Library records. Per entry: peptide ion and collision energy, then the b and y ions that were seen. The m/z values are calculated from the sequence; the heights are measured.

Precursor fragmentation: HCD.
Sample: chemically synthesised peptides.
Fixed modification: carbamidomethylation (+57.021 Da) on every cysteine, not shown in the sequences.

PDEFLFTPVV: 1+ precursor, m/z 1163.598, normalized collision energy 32
489.198;999 b4
342.130;879 b3
602.282;470 b5
314.207;290 y3
749.350;240 b6
213.087;220 b2
415.255;180 y4
850.398;150 b7

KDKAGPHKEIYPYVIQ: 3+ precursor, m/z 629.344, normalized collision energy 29
147.076;999 y1
813.936;839 b14++
260.160;460 y2
764.401;320 b13++
870.478;230 b15++
634.343;120 b11++
1267.679;70 b11
682.870;60 b12++
244.129;40 b2
576.819;30 y9++
619.345;30 y5
734.394;30 b7
1024.535;30 y8
1104.616;30 b10
372.224;20 b3
443.261;20 b4
500.283;20 b5
522.292;20 y4
552.812;20 b10++
645.348;20 y10++
693.874;20 y11++
757.904;20 y13++
862.489;20 b8
991.532;20 b9
597.336;10 b6
821.951;10 y14++

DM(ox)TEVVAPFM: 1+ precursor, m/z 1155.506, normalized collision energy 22
762.334;999 b7
691.297;440 b6
465.217;360 y4
592.228;270 b5
394.180;210 y3
493.160;110 b4
1006.455;70 b9
564.285;40 y5
263.070;20 b2
859.387;20 b8

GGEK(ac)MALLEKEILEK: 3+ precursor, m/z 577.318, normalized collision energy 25
658.878;999 y11++
743.931;879 y12++
593.358;350 y10++
808.452;300 y13++
414.198;150 b4
557.840;120 y9++
501.298;110 y8++
115.050;100 b2
244.093;80 b3
545.239;50 b5
631.366;50 y5
888.504;50 y7
147.113;40 y1
444.755;40 y7++
616.276;40 b6
729.360;40 b7
759.461;40 y6
1001.588;40 y8
276.155;30 y2
380.234;30 y6++
614.816;30 b11++
389.239;20 y3
502.324;20 y4
671.358;20 b12++
842.444;20 b8
1185.709;20 y10

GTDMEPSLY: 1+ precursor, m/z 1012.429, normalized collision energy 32
479.250;999 y4
295.165;519 y2
274.103;340 b3
182.081;120 y1
382.197;120 y3
534.186;90 b5
405.144;50 b4
718.271;30 b7
831.355;30 b8
608.293;20 y5
631.239;20 b6
159.076;10 b2

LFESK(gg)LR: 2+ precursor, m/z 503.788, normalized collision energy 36
746.416;999 y5
617.373;549 y4
893.484;370 y6
175.119;160 y1
261.160;120 b2
288.203;80 y2
530.341;70 y3
447.246;10 y6++

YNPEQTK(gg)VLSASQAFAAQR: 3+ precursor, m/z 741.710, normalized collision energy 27
973.508;999 y17++
663.357;899 y6
592.320;839 y5
1036.517;729 y10
278.114;669 b2
878.448;649 y8
791.416;440 y7
445.252;410 y4
1149.601;370 y11
949.485;360 y9
374.215;220 y3
1248.670;170 y12
175.119;140 y1
303.178;100 y2
796.431;100 y14++
860.460;100 y15++
575.304;70 y11++
733.315;70 b6
1074.521;70 b8
632.267;50 b5
975.453;50 b7
504.209;40 b4
396.212;30 y7++
673.341;30 b11++
745.907;30 y13++
439.728;20 y8++
637.822;20 b10++
816.405;20 b14++

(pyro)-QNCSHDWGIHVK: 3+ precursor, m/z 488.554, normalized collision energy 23
539.775;999 y9++
619.790;689 y10++
553.346;559 y5
370.216;500 y6++
725.231;340 b6
496.259;320 y8++
226.082;310 b2
383.240;250 y3
609.741;190 b10++
386.113;170 b3
246.181;140 y2
147.113;130 y1
277.176;130 y5++
496.324;120 y4
192.124;80 y3++
427.730;80 y7++
659.275;80 b11++
968.332;80 b8
456.159;70 b7++
854.452;60 y7
484.669;50 b8++
739.425;50 y6
1081.416;50 b9
248.666;40 y4++
676.812;30 y11++
363.119;20 b6++
911.310;20 b7

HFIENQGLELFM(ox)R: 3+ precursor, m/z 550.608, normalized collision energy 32
711.349;999 y5
826.384;779 b7
582.307;599 y4
469.223;549 y3
527.261;539 b4
398.219;519 b3
641.304;370 b5
285.135;330 b2
881.455;290 y7
321.156;250 b5++
413.696;250 b7++
385.185;190 b6++
824.433;190 y6
175.119;160 y1
322.154;150 y2
1068.511;140 b9
939.468;110 b8
769.363;90 b6
235.115;70 y3++
264.134;50 b4++
291.657;50 y4++

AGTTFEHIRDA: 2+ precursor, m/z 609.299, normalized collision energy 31
611.326;999 y5
887.437;999 y7
740.369;956 y6
573.781;825 y10++
474.267;565 y4
494.746;565 y8++
361.183;521 y3
988.485;478 y8
564.775;391 b10++
545.270;348 y9++
230.114;304 b3
444.222;304 y7++
507.262;304 b9++
744.331;174 b7
331.161;130 b4
370.688;130 y6++
857.415;130 b8
129.066;87 b2

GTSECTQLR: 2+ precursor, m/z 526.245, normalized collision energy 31
677.340;999 y5
893.415;709 y7
517.309;470 y4
806.383;380 y6
159.076;180 b2
416.262;180 y3
288.203;170 y2
175.119;160 y1
339.174;120 y5++
447.211;50 y7++
375.151;20 b4
497.735;20 y8++
246.108;10 b3